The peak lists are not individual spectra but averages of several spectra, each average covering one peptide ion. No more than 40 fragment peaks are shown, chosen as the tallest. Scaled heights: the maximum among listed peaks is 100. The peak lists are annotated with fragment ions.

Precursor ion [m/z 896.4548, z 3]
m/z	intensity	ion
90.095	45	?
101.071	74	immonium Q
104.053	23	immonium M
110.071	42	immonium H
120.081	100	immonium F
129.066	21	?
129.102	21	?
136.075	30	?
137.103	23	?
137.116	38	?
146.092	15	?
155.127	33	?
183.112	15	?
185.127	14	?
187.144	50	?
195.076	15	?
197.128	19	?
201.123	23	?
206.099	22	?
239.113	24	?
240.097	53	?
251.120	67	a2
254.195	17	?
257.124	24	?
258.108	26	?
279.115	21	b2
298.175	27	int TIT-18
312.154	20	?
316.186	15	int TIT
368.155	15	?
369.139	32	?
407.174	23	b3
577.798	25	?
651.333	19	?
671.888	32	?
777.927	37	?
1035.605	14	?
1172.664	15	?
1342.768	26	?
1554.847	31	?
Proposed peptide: MFQQEVTITAPN(deam)GLHTR(cit)PAAQFVK(deam)
Estimated probability: 0.45
Next best: MFQQEVTITAPNGLHTR(cit)PAAQ(deam)FVK(deam) (confidence 0.05); MFQQ(deam)EVTITAPNGLHTR(cit)PAAQFVK(deam) (confidence 0.05)
The site of the modification is ambiguous.

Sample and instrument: This one is from Escherichia coli. The peptide ions were fragmented by HCD.